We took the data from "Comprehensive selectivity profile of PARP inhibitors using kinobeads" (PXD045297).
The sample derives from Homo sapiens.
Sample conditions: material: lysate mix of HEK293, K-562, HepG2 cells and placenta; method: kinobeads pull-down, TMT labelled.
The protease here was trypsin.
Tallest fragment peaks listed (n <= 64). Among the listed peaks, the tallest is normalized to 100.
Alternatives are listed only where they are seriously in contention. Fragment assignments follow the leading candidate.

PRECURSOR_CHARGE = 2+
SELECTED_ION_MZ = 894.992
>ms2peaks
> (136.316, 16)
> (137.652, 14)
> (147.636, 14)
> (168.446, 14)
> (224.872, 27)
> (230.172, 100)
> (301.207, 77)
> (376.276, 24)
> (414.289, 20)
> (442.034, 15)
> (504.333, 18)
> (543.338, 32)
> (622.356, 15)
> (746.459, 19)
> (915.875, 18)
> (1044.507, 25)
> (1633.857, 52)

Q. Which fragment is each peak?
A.
- y1, 376.276
- y2, 504.333
- y4, 746.459
- b1, 301.207
- b2, 414.289
- b3, 543.338
- whole tag, 230.172

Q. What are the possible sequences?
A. (tmt)-ALEEANADLEQK(tmt) - very high

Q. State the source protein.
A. Keratin, type I cytoskeletal 25 (KRT25, Q7Z3Z0), residues 99 to 110; it is shared, with other genes numbering 2.

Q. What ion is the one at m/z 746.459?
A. The signal at m/z 746.459 corresponds to y4, namely the last 4 residues (LEQK), charge 1+.

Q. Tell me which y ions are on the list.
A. y1, y2 and y4.